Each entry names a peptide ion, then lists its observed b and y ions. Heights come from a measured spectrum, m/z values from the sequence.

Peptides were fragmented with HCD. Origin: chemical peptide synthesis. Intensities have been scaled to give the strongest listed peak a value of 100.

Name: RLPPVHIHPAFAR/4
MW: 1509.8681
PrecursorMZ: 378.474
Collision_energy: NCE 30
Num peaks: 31
175.119 25 y1
184.126 30 b3++
232.653 4 b4++
246.156 7 y2
270.192 100 b2
281.161 38 y5++
316.844 1 y8+++
317.528 3 b8+++
349.690 6 y6++
349.879 1 b9+++
350.716 41 b6++
367.245 14 b3
373.558 1 b10+++
382.217 1 y10+++
393.224 54 y3
406.232 2 y7++
407.258 8 b7++
464.262 59 y4
474.762 16 y8++
475.788 19 b8++
524.296 4 y9++
559.833 1 b10++
561.314 62 y5
563.366 37 b5
572.822 4 y10++
621.349 2 y11++
698.373 36 y6
700.425 13 b6
811.457 9 y7
813.509 23 b7
948.516 1 y8

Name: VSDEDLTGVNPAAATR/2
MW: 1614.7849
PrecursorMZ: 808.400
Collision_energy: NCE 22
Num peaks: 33
175.119 5 y1
187.108 3 b2
276.167 10 y2
302.135 5 b3
347.204 18 y3
418.241 10 y4
431.177 8 b4
489.278 3 y5
535.801 1 y11++
546.204 19 b5
586.331 52 y6
593.315 1 y12++
657.836 2 y13++
659.288 27 b6
700.374 88 y7
715.350 5 y14++
758.866 5 y15++
760.336 19 b7
817.357 15 b8
856.464 100 y9
916.426 28 b9
957.511 88 y10
1030.469 14 b10
1070.595 17 y11
1127.521 1 b11
1185.622 15 y12
1198.559 2 b12
1269.596 5 b13
1314.665 3 y13
1340.633 4 b14
1429.692 3 y14
1441.681 2 b15
1516.724 1 y15

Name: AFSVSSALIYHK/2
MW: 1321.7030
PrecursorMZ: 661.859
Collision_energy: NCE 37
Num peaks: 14
147.113 58 y1
219.113 100 b2
284.172 94 y2
306.145 60 b3
447.235 87 y3
459.756 7 y8++
492.245 3 b5
560.319 28 y4
673.403 22 y5
744.440 21 y6
831.472 26 y7
918.504 100 y8
1017.573 19 y9
1104.605 41 y10

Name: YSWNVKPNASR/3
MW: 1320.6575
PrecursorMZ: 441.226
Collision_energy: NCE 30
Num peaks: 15
175.119 8 y1
251.103 11 b2
262.151 1 y2
272.646 8 y5++
333.188 4 y3
336.693 13 y6++
386.227 5 y7++
443.249 33 y8++
447.231 6 y4
536.288 27 y9++
544.284 100 y5
579.804 35 y10++
672.379 36 y6
771.447 17 y7
885.490 13 y8

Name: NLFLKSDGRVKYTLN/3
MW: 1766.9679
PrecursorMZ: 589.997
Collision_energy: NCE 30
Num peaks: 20
133.061 75 y1
228.134 54 b2
246.145 11 y2
347.193 3 y3
375.203 39 b3
475.775 75 y8++
488.287 7 b4
510.256 3 y4
565.819 2 b10++
576.804 17 y10++
629.867 7 b11++
640.852 36 y11++
697.394 56 y12++
711.399 6 b12++
761.922 24 b13++
770.928 100 y13++
818.464 42 b14++
827.470 5 y14++
950.542 3 y8
1152.601 5 y10

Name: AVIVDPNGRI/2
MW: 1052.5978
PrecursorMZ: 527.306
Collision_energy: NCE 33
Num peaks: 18
132.102 1 y1
171.113 34 b2
278.664 6 y5++
284.197 26 b3
288.203 1 y2
336.177 3 y6++
345.224 1 y3
383.265 2 b4
385.711 1 y7++
442.253 1 y8++
459.267 2 y4
498.292 1 b5
556.320 100 y5
671.347 36 y6
770.416 32 y7
883.500 18 y8
922.510 1 b9
982.568 1 y9

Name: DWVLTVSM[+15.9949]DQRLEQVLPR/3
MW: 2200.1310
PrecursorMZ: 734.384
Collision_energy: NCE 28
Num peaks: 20
175.119 1 y1
272.172 3 y2
302.114 68 b2
385.256 2 y3
401.182 34 b3
484.324 1 y4
505.809 3 y8++
514.266 5 b4
569.838 12 y9++
612.383 3 y5
615.314 3 b5
627.352 3 y10++
700.869 5 y11++
741.425 2 y6
744.385 35 y12++
793.920 30 y13++
844.443 86 y14++
854.509 1 y7
900.985 100 y15++
950.520 51 y16++

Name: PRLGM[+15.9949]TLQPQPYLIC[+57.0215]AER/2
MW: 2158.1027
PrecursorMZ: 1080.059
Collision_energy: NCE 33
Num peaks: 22
175.119 95 y1
254.161 36 b2
367.245 7 b3
375.199 12 y3
535.229 17 y4
648.313 9 y5
699.864 8 b12++
756.406 9 b13++
761.397 8 y6
785.434 5 b7
913.492 16 b8
924.461 4 y7
1010.545 5 b9
1021.514 33 y8
1031.532 8 y17++
1138.604 11 b10
1246.625 100 y10
1374.683 17 y11
1487.767 33 y12
1588.815 11 y13
1624.888 5 b14
1984.998 4 b17